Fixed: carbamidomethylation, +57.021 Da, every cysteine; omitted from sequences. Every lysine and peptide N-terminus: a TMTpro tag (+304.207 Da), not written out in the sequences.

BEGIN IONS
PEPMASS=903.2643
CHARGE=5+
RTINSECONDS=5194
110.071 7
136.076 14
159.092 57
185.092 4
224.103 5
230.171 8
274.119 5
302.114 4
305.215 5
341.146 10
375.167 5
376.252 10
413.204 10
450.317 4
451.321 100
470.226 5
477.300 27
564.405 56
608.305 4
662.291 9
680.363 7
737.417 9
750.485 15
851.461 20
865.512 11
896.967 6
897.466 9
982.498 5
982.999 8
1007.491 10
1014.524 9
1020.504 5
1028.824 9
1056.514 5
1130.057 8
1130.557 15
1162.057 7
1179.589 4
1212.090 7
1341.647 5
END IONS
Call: ATPYNYPVPVRDDGNM[Oxidation]PDVPSHPQDPLGPSLDWLK - 90%
Modifications: oxidation on M16 | Chemical formula: C191[13C]14H309N47[15N]4O61S | Precursor mass error: +3.0 ppm | Intensity explained: 81% | Cleavages seen: 12 of 34 | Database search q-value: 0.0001 | Source protein: NADH dehydrogenase [ubiquinone] 1 alpha subcomplex subunit 3 (Ndufa3, Q9CQ91) | Protein positions: 48-82 | Observed mass: 4511.285 Da | Stretches of unproven order: P3-Y4, P7-D13, G14-N15, M16-D18, V19-L31
Fragment ions: y1 451.321 | y2 564.405 | y3 750.485 | y4 865.512 | b1 376.252 | b2 477.300 | b4 737.417 | b5 851.461 | b6 1014.524 | b13²⁺ 896.967 | b15²⁺ 982.498 | b18²⁺ 1162.057 | PS internal 185.092 | DW-CO internal 274.119 | DW internal 302.114 | PQD internal 341.146 | PYN internal 375.167 | PSLD internal 413.204 | PQDPLG internal 608.305 | PSHPQD internal 662.291 | Imm-H 110.071 | Imm-Y 136.076 | Imm-W 159.092 | whole tag 305.215 | b13²⁺ 13C 897.466 | b15²⁺ 13C 982.999

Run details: The analysed material came from Mus musculus. The sample: material: heart. The digest was prepared with trypsin. The spectra come from Orbitrap Fusion Lumos, and fragmentation was by HCD.